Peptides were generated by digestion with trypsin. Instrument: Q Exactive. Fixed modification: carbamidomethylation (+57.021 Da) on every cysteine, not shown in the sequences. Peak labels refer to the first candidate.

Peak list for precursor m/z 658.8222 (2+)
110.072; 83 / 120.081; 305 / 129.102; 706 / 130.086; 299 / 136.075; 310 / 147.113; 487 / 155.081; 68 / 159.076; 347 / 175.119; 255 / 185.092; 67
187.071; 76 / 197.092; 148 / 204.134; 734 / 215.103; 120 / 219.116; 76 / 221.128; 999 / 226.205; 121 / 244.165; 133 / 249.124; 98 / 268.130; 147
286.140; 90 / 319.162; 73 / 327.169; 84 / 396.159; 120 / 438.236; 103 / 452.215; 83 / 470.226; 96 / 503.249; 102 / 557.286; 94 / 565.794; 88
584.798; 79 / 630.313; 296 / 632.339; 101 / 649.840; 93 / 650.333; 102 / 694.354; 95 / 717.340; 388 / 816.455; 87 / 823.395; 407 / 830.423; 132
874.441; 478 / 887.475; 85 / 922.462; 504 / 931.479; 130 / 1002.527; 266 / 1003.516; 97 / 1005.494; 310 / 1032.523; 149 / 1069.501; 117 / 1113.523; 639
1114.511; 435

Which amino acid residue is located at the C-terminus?
K, that is, lysine.

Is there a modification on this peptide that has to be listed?
None to report.

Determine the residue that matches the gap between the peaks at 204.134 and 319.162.
Taking the difference yields 115.028, in agreement with aspartate (D), residue mass 115.027.

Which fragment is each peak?
147.113 y1 +K, 204.134 y2 +G, 319.162 y3 +D, 816.455 y7, 1002.527 y9 +DA, 565.794 y10^2 +Q, 187.071 b2 +DA, 1113.523 b10, 129.102 y1-H2O, 130.086 y1-NH3, 557.286 y10-NH3^2, 159.076 a2, 286.140 internal LDG

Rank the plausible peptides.
- DAQDAIRDLDGK: 90%

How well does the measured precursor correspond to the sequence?
The error is -5.3 ppm, given a calculated m/z of 658.8257.

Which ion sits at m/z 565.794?
That's y10^2 at m/z 565.794, in other words the last 10 residues (QDAIRDLDGK), charge 2+.